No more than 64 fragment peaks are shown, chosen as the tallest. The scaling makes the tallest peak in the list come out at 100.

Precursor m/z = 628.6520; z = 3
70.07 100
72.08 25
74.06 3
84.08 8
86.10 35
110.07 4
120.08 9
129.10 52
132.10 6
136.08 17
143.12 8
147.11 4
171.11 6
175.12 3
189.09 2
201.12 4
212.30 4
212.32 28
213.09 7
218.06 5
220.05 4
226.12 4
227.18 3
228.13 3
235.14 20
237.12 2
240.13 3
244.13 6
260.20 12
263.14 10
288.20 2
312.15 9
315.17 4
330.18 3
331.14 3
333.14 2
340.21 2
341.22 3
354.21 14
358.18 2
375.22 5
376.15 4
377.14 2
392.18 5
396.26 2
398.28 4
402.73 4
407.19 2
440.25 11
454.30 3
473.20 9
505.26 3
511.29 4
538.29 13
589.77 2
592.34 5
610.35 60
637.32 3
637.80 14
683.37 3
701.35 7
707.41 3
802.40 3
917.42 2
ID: GLKPDVPPYDTYYDKL
Posterior probability: 99%
Next best: none
Mods: none
Molecular formula: C89H130N18O27
Calculated mass: 1882.9353 Da
Mass error: -0.6 ppm
Matched intensity: 66%
Bond coverage: 13 of 15
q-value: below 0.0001
From protein: Elongation factor 2 (CNAG_06840, J9VJJ6)
Location: 823-838
Interpreted peaks:
y1	132.10
y2	260.20
y3	375.22
y4	538.29
y5	701.35
y6	802.40
y7	917.42
y10++	637.80
b2	171.11
b4	396.26
b5	511.29
b6	610.35
b7	707.41
b7++	354.21
b8++	402.73
b6-H2O	592.34
a2	143.12
int. PD	213.09
int. DK	244.13
int. PDV	312.15
int. PPY	358.18
int. PYD	376.15
int. YDK	407.19
int. KPDV	440.25
int. PPYD	473.20
imm(P)	70.07
imm(V)	72.08
imm(T)	74.06
imm(K-NH3)	84.08
imm(L/I)	86.10
imm(Y)	136.08

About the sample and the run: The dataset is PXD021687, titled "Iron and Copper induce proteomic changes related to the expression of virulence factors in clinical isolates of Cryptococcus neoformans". Origin (species): Cryptococcus neoformans VNI. Conditions of this sample: strain: clinical isolate 2807 (VNI); material: cytoplasmic protein extract of yeast cells; medium: minimal medium. Protease used: trypsin. What were the spectra measured on? Q Exactive HF.